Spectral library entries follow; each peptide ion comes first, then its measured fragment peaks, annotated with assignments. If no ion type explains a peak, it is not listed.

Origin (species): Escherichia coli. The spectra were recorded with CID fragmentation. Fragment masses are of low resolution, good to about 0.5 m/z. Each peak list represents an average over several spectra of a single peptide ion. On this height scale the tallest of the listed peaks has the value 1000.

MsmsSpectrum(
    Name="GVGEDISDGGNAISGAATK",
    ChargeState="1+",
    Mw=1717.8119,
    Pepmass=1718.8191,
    data=[(946.4, 1000, "y(11)"), (1261.6, 595, "y(14)"), (947.4, 547, "y(11) isotope"), (1700.8, 423, "precursor-H2O"), (1262.5, 417, "y(14) isotope"), (1148.7, 175, "y(13)"), (1244.6, 122, "a(14) or y(14)-NH3"), (1061.4, 106, "y(12)"), (889.5, 99, "y(10)"), (534.3, 88, "y(6)"), (1453.8, 88, "b(17)-H2O"), (1471.7, 86, "b(17)"), (1572.5, 82, "b(18)"), (812.2, 81, "b(9)-H2O")]
)
Conf.: 99%

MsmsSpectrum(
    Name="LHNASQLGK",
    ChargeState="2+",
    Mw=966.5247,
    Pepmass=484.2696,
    data=[(717.4, 1000, "y(7)"), (427.9, 570, "y(8) 2+"), (251.2, 304, "b(2)"), (718.4, 252, "y(7) isotope"), (603.4, 237, "y(6)"), (365.4, 94, "b(3)"), (523.2, 88, "b(5)"), (700.4, 63, "y(7)-NH3"), (604.4, 60, "y(6) isotope"), (532.4, 59, "y(5)"), (764.6, 55, "b(7)"), (204.1, 48, "y(2)"), (436.3, 48, "b(4)"), (651.5, 41, "b(6)"), (821.5, 39, "b(8)"), (765.6, 28, "b(7) isotope")]
)
Conf.: 99%